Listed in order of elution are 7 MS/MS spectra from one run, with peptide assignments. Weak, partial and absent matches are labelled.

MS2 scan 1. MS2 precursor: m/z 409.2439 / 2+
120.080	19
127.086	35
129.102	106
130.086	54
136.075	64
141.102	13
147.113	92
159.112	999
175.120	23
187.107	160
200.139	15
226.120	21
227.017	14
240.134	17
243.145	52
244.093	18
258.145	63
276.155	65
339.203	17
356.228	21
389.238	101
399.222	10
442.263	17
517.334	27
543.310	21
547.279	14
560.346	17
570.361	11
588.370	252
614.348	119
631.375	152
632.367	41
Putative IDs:
1. SVAK[+43.0058]LEK: moderate, 75%
2. [+43.0058]-SVAKLEK: very weak, 10%
Precursor neutral mass: 816.473 Da
Identified fragments, assuming the first: 129.10: y1-18 | 130.09: y1-17 | 147.11: y1 | 159.11: a2 | 187.11: b2 | 240.13: b3-18 | 243.15: AK[+43.0058] internal | 258.15: b3 | 276.16: y2 | 356.23: AK[+43.0058]L internal | 389.24: y3 | 543.31: y4-17 | 614.35: y5-17 | 631.38: y5

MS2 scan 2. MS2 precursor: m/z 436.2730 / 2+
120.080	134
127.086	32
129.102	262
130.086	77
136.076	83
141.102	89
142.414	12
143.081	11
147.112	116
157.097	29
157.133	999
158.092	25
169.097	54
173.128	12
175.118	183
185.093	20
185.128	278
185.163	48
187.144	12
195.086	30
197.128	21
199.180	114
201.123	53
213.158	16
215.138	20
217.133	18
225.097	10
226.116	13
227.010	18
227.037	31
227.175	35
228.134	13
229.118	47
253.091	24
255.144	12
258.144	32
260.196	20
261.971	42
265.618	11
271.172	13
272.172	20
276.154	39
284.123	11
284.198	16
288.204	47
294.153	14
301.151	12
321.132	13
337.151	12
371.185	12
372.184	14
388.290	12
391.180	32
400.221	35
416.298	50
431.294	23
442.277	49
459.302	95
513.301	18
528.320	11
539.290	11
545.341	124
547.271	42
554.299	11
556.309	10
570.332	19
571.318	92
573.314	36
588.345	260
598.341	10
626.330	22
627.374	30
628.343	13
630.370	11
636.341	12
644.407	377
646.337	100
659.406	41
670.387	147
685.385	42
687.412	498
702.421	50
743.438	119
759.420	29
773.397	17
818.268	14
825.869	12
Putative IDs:
1. AIVEK[+43.0058]LR: strong, 90%
Chemical formula: C38H70N12O11
Theoretical neutral mass: 870.5287 Da
Taxon: Homo sapiens
Precursor neutral mass: 870.531 Da
Identified fragments: 157.13: a2 | 158.09: y1-17 | 175.12: y1 | 185.13: b2 | 185.16: IV-28 internal | 201.12: VE-28 internal | 213.16: IV internal | 229.12: VE internal | 271.17: y2-17 | 284.20: b3 | 288.20: y2 | 301.15: EK[+43.0058] internal | 400.22: VEK[+43.0058] internal | 442.28: y3-17 | 459.30: y3 | 513.30: IVEK[+43.0058] internal | 570.33: y4-18 | 571.32: y4-17 | 588.35: y4 | 670.39: y5-17 | 687.41: y5

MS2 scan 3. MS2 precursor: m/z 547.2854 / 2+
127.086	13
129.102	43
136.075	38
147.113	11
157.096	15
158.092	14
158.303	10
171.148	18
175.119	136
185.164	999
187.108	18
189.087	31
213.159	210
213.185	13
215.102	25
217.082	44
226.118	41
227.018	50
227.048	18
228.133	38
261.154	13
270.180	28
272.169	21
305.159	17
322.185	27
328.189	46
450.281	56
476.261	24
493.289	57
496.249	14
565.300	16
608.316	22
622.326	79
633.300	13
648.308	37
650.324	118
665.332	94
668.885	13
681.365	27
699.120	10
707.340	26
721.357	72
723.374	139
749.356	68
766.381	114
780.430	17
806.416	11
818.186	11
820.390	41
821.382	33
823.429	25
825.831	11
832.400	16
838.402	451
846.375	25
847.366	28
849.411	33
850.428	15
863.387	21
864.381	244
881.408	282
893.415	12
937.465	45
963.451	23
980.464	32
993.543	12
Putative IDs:
1. LVDTGDK[+43.0058]FR: strong, 90%
Chemical formula: C47H76N14O16
Theoretical neutral mass: 1092.5564 Da
Taxon: Homo sapiens
Precursor neutral mass: 1092.556 Da
Identified fragments: 158.09: y1-17 | 175.12: y1 | 185.16: a2 | 187.11: VD-28 internal | 189.09: DT-28 internal | 213.16: b2 | 215.10: VD internal | 217.08: DT internal | 305.16: y2-17 | 322.19: y2 | 328.19: b3 | 476.26: y3-17 | 493.29: y3 | 608.32: y4 | 648.31: y5-17 | 665.33: y5 | 749.36: y6-17 | 766.38: y6 | 863.39: y7-18 | 864.38: y7-17 | 881.41: y7 | 963.45: y8-17 | 980.46: y8

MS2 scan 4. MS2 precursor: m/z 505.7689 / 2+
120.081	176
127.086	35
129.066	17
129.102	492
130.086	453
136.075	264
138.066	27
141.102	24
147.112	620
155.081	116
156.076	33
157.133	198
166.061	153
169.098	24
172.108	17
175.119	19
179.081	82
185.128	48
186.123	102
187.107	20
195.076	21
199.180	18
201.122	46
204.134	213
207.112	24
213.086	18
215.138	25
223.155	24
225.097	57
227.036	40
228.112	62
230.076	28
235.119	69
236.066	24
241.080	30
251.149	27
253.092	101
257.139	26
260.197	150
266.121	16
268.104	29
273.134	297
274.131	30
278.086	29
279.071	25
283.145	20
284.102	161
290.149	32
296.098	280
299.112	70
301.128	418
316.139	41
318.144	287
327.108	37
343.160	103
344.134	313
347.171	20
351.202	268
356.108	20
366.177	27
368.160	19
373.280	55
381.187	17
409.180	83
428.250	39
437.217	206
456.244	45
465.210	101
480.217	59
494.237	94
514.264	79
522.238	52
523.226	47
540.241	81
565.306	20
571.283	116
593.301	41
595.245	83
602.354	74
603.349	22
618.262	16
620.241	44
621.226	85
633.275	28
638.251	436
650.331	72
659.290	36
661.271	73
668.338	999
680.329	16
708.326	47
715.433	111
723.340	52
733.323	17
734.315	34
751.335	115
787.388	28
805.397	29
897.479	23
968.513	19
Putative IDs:
1. [+43.0058]-DHINDIIK: strong, 90%
Chemical formula: C43H71N13O15
Theoretical neutral mass: 1009.5193 Da
Taxon: Homo sapiens
Precursor neutral mass: 1009.523 Da
Identified fragments: 129.10: y1-18 | 130.09: y1-17 | 147.11: y1 | 260.20: y2 | 268.10: a2 | 278.09: b2-18 | 296.10: b2 | 343.16: IND internal | 373.28: y3 | 381.19: a3 | 409.18: b3 | 456.24: INDI internal | 480.22: HIND internal | 523.23: b4 | 602.35: y5 | 620.24: b5-18 | 621.23: b5-17 | 638.25: b5 | 715.43: y6 | 723.34: a6 | 733.32: b6-18 | 734.32: b6-17 | 751.34: b6

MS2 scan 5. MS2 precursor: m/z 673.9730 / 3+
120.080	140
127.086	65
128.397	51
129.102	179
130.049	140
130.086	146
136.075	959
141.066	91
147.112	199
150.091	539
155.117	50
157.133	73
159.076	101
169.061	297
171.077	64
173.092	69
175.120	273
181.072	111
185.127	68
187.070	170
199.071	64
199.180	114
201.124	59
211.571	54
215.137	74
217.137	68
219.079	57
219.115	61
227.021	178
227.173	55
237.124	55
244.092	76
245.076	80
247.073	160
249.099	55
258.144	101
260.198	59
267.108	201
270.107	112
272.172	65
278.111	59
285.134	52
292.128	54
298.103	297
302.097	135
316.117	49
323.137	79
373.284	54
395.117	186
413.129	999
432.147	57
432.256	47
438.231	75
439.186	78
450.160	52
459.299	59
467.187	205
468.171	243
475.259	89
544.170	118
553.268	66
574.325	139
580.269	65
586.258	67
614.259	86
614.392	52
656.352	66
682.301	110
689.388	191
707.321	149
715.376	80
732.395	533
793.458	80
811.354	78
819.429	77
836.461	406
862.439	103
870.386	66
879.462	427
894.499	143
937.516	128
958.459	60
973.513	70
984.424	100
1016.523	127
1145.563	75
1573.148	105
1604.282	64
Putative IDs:
1. EGEDMIAEEHFGSEK[+43.0058]IR: strong, 90%
Chemical formula: C84H130N24O32S
Theoretical neutral mass: 2018.9004 Da
Taxon: Homo sapiens
Precursor neutral mass: 2018.897 Da
Identified fragments: 120.08: Imm-F | 159.08: a2 | 169.06: b2-18 | 175.12: y1 | 187.07: b2 | 292.13: FGS internal | 298.10: b3-18 | 302.10: GED internal | 413.13: b4-18 | 459.30: y3 | 467.19: AEEH internal | 544.17: b5-18 | 715.38: y6-17 | 732.40: y6 | 862.44: y7-17 | 879.46: y7 | 1016.52: y8 | 1145.56: y9

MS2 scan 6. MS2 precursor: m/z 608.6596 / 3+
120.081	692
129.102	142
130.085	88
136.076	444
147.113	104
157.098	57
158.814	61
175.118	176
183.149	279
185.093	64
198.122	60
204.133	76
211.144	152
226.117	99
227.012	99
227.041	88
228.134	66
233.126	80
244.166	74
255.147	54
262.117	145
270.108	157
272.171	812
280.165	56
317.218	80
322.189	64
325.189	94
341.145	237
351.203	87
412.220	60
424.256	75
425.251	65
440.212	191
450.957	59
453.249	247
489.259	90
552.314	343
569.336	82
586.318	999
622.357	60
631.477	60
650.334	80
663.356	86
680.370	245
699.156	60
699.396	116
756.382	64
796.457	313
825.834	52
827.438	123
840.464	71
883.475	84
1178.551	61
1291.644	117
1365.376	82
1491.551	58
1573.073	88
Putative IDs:
1. [+57.0215]-APLNVQFNSPLPGDAVK: moderate, 75%
Precursor neutral mass: 1822.957 Da
Identified fragments: 120.08: Imm-F | 129.10: y1-18 | 130.09: y1-17 | 147.11: y1 | 157.10: SP-28 internal | 183.15: PL-28 internal | 185.09: SP internal | 198.12: a2 | 211.14: PL internal | 226.12: b2 | 228.13: LN internal | 262.12: FN internal | 270.11: PGD internal | 317.22: y3 | 325.19: PLN internal | 341.15: PGDA internal | 412.22: NSPL internal | 424.26: PLNV internal | 425.25: a4 | 440.21: PGDAV internal | 453.25: b4 | 489.26: y5 | 552.31: b5 | 586.32: y6 | 663.36: b6-17 | 680.37: b6 | 699.40: y7 | 796.46: y8 | 827.44: b7 | 883.48: y9

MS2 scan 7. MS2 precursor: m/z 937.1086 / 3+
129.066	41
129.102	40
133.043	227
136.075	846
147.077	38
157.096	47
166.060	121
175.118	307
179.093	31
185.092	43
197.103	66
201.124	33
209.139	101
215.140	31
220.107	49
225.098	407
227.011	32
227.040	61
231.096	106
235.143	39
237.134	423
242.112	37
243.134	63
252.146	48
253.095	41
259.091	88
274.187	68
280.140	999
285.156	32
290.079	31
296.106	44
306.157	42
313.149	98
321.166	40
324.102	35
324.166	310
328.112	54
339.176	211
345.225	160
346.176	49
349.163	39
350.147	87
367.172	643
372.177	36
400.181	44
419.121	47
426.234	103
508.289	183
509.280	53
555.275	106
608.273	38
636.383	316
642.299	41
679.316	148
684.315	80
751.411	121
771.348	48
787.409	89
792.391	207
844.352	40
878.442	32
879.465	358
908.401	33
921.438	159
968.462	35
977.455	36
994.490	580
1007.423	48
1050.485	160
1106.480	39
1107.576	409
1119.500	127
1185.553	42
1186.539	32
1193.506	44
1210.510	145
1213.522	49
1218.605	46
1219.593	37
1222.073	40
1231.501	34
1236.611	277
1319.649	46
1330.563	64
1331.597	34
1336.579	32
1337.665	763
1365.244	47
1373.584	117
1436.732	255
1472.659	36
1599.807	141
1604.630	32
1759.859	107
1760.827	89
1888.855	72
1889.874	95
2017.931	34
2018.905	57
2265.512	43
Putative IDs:
1. [+43.0058]-VHSPSGALEEC[+57.0215]YVTEIDQDKYAVR: moderate, 75%
Precursor neutral mass: 2808.304 Da
Identified fragments: 129.07: GA internal | 133.04: Imm-C(cam) | 136.08: Imm-Y | 157.10: SP-28 internal | 175.12: y1 | 185.09: SP internal | 197.10: HS-28 internal | 201.12: VT internal | 215.14: LE-28 internal | 225.10: HS internal | 231.10: TE internal | 242.11: PSG internal | 243.13: LE internal | 252.15: a2 | 259.09: EE internal | 274.19: y2 | 280.14: b2 | 290.08: EC[+57.0215] internal | 296.11: C[+57.0215]Y-28 internal | 313.15: PSGA internal | 324.10: C[+57.0215]Y internal | 339.18: a3 | 345.23: y3 | 349.16: b3-18 | 367.17: b3 | 372.18: LEE internal | 419.12: EEC[+57.0215] internal | 426.23: PSGAL internal | 508.29: y4 | 555.28: PSGALE internal | 608.27: b6 | 636.38: y5 | 679.32: b7 | 751.41: y6 | 792.39: b8 | 879.47: y7 | 908.40: b16^2+ | 921.44: b9 | 977.46: y8-17 | 994.49: y8 | 1050.49: b10 | 1107.58: y9 | 1210.51: b11 | 1218.61: y10-18 | 1219.59: y10-17 | 1222.07: y21^2+ | 1236.61: y10 | 1319.65: y11-18 | 1337.67: y11 | 1373.58: b12 | 1436.73: y12 | 1472.66: b13 | 1599.81: y13 | 1759.86: y14 | 1888.86: y15 | 1889.87: y15 13C | 2017.93: y16

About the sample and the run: The material is from Homo sapiens. Host proteins taking part in repair of hepatitis B virus relaxed circular DNA into cccDNA were sought with an in vitro repair system. Streptavidin beads carrying biotinylated HBV rcDNA, or beads without rcDNA as control, were incubated with HepG2-NTCP-K7 cell extract, and the bound proteins were identified by mass spectrometry. Sample conditions: strain: HepG2-NTCP-K7; material: cell extract; time: 5 min; extract: streptavidin bead pull-down, urea elution. Digestion enzyme: trypsin. Instrument and fragmentation method: Orbitrap Exploris 480, HCD.